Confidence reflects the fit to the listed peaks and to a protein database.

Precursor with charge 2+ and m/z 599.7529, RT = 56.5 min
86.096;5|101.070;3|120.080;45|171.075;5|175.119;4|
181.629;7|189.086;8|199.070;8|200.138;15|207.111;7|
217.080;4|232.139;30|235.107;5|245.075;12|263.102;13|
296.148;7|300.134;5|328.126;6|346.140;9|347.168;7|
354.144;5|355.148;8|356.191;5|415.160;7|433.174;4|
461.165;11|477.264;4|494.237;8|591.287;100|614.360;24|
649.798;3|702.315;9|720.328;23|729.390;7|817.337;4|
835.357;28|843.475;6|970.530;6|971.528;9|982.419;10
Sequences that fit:
#1 ESFDEPFDGR, 99%
Formula: C52H71N13O20 | Theoretical neutral mass: 1197.4938 Da | Precursor mass error: -2.2 ppm | Matched intensity: 72% | Cleavages seen: 8 of 9 | Neutral mass: 1197.491 Da | Cleavage: one end was not made by the enzyme | Residues the ladder does not order: E1-S2
Peak labels: y5 591.287; Imm-F 120.080; y2 232.139; y7 835.357; y6 720.328; int. FD 263.102; int. DE 245.075; b4-H2O 461.165; y8 982.419; y6-H2O 702.315; b3-H2O 346.140; a2 189.086; b2-H2O 199.070; y4 494.237; y5 2+ 296.148; y3 347.168; int. SF-CO 207.111; int. SF 235.107; b2 217.080; y7-H2O 817.337; y1 175.119

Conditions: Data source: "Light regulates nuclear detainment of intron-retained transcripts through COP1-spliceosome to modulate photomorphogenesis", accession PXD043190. The specimen is from Arabidopsis thaliana. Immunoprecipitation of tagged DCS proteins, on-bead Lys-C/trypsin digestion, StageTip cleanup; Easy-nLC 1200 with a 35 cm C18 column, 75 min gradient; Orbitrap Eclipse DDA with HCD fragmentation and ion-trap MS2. Conditions of this sample: genotype: DCS2 overexpression (YFP tag); treatment: immunoprecipitation bait DCS2 (YFP tag). Proteins were digested with trypsin. Frag. method: HCD.